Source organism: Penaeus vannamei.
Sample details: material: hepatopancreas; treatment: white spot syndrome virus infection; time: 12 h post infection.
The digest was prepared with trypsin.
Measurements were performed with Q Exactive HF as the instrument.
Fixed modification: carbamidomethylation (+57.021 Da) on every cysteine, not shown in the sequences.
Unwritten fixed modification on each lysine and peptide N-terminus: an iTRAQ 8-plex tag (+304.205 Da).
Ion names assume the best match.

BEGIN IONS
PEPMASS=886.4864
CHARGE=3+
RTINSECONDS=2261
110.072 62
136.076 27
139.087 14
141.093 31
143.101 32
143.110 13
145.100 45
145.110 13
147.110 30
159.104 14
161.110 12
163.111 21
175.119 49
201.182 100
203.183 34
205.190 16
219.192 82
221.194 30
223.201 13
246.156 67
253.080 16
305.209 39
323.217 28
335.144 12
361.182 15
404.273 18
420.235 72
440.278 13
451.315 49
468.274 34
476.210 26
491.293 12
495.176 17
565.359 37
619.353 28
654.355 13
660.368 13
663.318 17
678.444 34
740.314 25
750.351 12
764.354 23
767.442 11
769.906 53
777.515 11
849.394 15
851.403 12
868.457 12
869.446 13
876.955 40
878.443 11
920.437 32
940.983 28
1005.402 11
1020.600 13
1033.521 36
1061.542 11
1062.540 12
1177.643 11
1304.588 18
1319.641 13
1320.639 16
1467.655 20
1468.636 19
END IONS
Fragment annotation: 420.235 [b1]; 769.906 [b7^2]; 451.315 [y1]; 876.955 [b9^2]; 565.359 [y2]; 678.444 [y3]; 940.983 [b10^2]; 619.353 [b5^2]; 1020.600 [y6]; 491.293 [b3^2]; 777.515 [y4]
Candidates, best first:
- DKEQQWDVDQVINK	almost certain, 99%
Molecular formula: C96[13C]21H189N30[15N]3O36; Theoretical neutral mass: 2656.4589 Da; Error: -8.1 ppm; Intensity explained: 23%; From protein: Putative 60 kDa SS-A/Ro ribonucleoprotein-like (C7M84_020552, A0A3R7NLU7)